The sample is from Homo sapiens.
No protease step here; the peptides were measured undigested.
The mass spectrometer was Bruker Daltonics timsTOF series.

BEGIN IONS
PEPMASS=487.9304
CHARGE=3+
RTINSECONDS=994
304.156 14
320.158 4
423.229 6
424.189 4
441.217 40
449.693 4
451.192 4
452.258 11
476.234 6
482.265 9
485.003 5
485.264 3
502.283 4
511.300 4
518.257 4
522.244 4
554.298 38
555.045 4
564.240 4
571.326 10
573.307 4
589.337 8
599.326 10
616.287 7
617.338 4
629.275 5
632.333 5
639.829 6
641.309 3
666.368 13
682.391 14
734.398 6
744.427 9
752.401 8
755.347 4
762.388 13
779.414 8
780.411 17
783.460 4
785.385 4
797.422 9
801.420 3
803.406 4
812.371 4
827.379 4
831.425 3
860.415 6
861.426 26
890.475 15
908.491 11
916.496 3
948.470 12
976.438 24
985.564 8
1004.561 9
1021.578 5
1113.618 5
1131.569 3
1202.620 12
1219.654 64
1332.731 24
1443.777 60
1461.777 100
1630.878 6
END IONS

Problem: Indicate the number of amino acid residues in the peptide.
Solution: It has 11 residues.

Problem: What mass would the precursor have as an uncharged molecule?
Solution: Using (m/z − 1.00728) × 3, the mass is 1460.769 Da.

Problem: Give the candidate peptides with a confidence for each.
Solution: EIARFYKLHER - firm, 99%

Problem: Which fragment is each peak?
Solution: 304.156 is y2 +ER, 441.217 is y3 +H, 554.298 is y4 +L, 682.391 is y5 +K, 423.229 is y6(2+) +Y, 1219.654 is y9 +ARF, 1332.731 is y10 +I, 617.338 is b5, 780.411 is b6 +Y, 908.491 is b7 +K, 1021.578 is b8 +L, 511.300 is b8(2+), 424.189 is y3-NH3, 1131.569 is y8-NH3, 1202.620 is y9-NH3, 452.258 is b4-H2O, 599.326 is b5-H2O, 762.388 is b6-H2O, 890.475 is b7-H2O, 1004.561 is b8-NH3, 502.283 is b8-H2O(2+), 589.337 is a5, 752.401 is a6, 482.265 is prec-NH3(3+), 1461.777 is prec

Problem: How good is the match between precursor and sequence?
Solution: Calculated m/z: 487.9369; error: -13.3 ppm.